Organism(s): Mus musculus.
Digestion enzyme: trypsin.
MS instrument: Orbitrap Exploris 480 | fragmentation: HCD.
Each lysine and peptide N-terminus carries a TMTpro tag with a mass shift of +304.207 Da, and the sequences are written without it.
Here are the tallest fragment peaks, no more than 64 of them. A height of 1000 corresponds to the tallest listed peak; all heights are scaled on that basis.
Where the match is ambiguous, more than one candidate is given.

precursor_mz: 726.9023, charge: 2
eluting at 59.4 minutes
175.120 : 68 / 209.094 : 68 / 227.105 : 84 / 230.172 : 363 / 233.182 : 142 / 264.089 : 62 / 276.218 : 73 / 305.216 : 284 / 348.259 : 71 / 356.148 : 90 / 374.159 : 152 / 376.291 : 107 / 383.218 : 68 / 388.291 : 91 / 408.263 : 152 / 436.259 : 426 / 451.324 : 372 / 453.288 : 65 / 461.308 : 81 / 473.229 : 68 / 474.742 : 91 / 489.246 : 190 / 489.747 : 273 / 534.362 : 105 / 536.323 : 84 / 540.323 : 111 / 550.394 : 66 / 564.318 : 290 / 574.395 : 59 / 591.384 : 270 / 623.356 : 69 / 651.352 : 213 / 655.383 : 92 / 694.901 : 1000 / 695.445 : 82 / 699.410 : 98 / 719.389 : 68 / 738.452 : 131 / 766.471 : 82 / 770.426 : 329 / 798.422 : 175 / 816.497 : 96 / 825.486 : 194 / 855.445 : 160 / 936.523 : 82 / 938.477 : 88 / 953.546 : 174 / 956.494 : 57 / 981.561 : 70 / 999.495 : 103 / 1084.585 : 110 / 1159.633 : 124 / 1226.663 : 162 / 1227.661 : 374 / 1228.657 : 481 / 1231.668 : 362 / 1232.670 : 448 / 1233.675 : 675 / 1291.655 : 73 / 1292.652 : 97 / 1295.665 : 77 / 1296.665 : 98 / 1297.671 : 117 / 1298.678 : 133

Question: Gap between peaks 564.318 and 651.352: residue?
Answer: The peaks are 87.034 apart, matching serine (S) with residue mass 87.032.

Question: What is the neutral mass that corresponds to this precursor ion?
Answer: Computed: 1451.790 Da. Method: (m/z − 1.00728) × 2.

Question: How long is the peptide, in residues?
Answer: 7 residues in total.

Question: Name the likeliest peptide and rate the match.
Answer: MQSFGM[Oxidation]K - 0.99

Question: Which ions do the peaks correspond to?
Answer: 305.22: tag ion, 408.26: a1, 436.26: b1, 451.32: y1, 534.36: y2-CH4SO, 536.32: a2, 564.32: b2, 591.38: y3-CH4SO, 623.36: a3, 651.35: b3, 655.38: y3, 694.90: precursor-CH4SO(2+), 738.45: y4-CH4SO, 770.43: a4, 798.42: b4, 825.49: y5-CH4SO, 855.45: b5, 938.48: b6-CH4SO, 953.55: y6-CH4SO

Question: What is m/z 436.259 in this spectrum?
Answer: For m/z 436.259, the assignment is b1: the first residue (M), charge 1+.

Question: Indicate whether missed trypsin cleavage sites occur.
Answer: Zero.